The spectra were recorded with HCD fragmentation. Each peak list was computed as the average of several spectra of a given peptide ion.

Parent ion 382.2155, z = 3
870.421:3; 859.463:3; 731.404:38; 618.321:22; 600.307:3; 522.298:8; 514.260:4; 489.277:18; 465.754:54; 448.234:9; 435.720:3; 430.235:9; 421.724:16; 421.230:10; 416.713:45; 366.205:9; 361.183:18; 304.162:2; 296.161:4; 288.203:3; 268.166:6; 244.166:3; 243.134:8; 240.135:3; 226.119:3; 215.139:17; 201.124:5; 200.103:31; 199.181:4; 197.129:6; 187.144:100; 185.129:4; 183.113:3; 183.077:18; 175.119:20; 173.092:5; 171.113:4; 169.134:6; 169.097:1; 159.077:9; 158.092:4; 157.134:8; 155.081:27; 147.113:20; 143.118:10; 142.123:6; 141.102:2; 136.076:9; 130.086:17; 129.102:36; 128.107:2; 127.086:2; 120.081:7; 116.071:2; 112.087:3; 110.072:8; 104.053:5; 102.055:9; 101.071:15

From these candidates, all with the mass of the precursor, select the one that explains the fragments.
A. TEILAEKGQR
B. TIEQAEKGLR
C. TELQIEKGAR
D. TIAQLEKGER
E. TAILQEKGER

The answer is D, TIAQLEKGER. Matched ions (b and y): 3 for A, 5 for B, 3 for C, 12 for D and 10 for E.

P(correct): 99%
Peaks accounted for: 187.144 = a2 | 465.754 = y8++ | 731.404 = y6 | 200.103 = AQ internal | 618.321 = y5 | 175.119 = y1 | 361.183 = y3 | 489.277 = y4 | 215.139 = b2 | 421.724 = y7-NH3++ | 101.071 = Imm-Q | 102.055 = Imm-E | 430.235 = y7++ | 366.205 = y6++ | 243.134 = LE internal | 522.298 = y9++ | 157.134 = IA-CO internal | 268.166 = b3-H2O | 197.129 = b2-H2O | 158.092 = y1-NH3 | 185.129 = IA internal | 112.087 = Imm-R-NH3 | 859.463 = y7 | 600.307 = y5-H2O | 304.162 = y2